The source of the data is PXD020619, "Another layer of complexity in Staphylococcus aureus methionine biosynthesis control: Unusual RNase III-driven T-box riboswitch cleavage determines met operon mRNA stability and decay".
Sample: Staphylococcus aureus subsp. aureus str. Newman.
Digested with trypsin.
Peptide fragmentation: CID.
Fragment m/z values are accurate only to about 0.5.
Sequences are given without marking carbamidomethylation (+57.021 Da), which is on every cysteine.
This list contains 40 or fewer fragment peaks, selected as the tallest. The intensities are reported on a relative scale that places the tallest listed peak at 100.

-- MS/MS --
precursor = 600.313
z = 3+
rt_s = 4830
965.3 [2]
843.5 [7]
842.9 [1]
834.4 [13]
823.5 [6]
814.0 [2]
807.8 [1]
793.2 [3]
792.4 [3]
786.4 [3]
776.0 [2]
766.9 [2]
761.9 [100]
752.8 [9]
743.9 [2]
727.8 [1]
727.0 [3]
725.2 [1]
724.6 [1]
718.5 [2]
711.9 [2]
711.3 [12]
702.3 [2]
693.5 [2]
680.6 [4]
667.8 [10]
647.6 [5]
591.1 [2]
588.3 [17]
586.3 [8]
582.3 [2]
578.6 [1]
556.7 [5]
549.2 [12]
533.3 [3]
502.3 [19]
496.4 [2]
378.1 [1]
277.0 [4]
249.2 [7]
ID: LYTSYGTYGFLHQIK[+8.0142]
Est. probability: 99%
Next best: none
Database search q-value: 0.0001 | From protein: Signal transduction protein TRAP (traP, Q7A2Q4) | Location: 4-18 | Organism: Staphylococcus aureus | Order taken from the database: G6-T7, Y8-L11, H12-K15
Assigned peaks: 249.2 [a2+], 277.0 [b2+], 502.3 [y13-H2O+++], 533.3 [y4+], 549.2 [y9-NH3++ or y9-H2O++], 586.3 [y10++], 667.8 [y11++], 711.3 [y12++], 752.8 [y13-H2O++], 761.9 [y13++], 786.4 [b7+], 834.4 [y14-H2O++], 843.5 [y14++]